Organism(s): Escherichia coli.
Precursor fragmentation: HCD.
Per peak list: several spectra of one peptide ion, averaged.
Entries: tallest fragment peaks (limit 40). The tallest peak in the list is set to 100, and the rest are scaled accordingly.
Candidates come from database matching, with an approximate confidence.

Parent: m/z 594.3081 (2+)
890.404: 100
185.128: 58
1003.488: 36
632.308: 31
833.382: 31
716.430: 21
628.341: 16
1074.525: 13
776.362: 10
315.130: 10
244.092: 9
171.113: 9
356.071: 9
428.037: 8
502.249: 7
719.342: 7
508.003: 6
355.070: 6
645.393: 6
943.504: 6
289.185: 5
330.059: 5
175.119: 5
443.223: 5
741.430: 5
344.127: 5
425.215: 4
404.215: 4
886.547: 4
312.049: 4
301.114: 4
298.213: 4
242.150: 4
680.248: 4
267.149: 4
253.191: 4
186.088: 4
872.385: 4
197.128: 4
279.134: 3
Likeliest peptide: IALGGGSPMDAAK (confidence 0.99)
Modified residues: none; Chemical formula: C50H86N14O17S; Explained intensity: 68%; Backbone bonds with an ion: 9 of 12; From protein: Bifunctional aldehyde-alcohol dehydrogenase AdhE (adhE, P0A9Q7); Location: 541-553; Organism: Escherichia coli; Residues whose order the peaks leave open: P8-M9, A11-K13
Peak identities: 890.404 is y10, 185.128 is b2, 1003.488 is y11, 632.308 is y6, 833.382 is y9, 1074.525 is y12, 776.362 is y8, 171.113 is LG internal, 502.249 is y11(2+), 719.342 is y7, 289.185 is y3, 344.127 is PMD internal, 404.215 is y4, 298.213 is b3, 242.150 is ALG internal, 872.385 is y10-H2O